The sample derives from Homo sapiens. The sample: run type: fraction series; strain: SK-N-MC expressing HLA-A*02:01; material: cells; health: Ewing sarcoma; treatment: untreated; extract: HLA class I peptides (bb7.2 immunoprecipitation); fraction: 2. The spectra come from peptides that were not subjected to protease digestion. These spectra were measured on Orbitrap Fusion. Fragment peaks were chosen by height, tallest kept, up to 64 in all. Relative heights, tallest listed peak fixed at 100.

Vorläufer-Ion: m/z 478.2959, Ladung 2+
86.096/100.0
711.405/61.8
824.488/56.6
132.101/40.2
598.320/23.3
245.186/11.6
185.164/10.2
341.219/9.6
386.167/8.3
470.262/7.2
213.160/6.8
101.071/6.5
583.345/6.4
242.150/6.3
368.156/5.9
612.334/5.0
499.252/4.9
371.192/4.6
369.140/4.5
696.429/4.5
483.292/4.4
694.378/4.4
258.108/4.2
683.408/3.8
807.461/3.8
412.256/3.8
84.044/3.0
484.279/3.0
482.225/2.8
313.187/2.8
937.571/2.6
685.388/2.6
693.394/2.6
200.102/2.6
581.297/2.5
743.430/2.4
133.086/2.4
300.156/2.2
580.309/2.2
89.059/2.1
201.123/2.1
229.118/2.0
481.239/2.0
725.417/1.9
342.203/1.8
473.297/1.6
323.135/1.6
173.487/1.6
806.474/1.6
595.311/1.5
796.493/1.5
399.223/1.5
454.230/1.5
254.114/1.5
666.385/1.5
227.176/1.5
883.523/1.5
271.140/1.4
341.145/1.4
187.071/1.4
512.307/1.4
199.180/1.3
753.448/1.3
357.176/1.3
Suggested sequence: VLQAADILL [secure, 98%]
Formula: C44H78N10O13 | Monoisotopic mass: 954.5750 Da | Measured neutral mass: 954.577 Da | Order not fixed by the main ion series: V1-L2
Matched peaks: 86.096 immonium L/I; 711.405 b7; 824.488 b8; 132.101 y1; 598.320 b6; 245.186 y2; 185.164 a2; 341.219 b3; 386.167 int. QAAD; 213.160 b2; 101.071 immonium Q; 242.150 int. LQ; 371.192 int. AADI; 483.292 b5; 694.378 b7-NH3; 258.108 int. AAD; 683.408 a7; 807.461 b8-NH3; 412.256 b4; 84.044 immonium Q-NH3; 313.187 int. LQA; 693.394 b7-H2O; 200.102 int. QA; 581.297 b6-NH3; 743.430 y7; 300.156 int. ADI; 580.309 b6-H2O; 201.123 int. DI-CO; 229.118 int. DI; 725.417 y7-H2O; 342.203 int. DIL; 473.297 y4; 806.474 b8-H2O; 796.493 a8; 227.176 y2-H2O; 271.140 int. QAA; 187.071 int. AD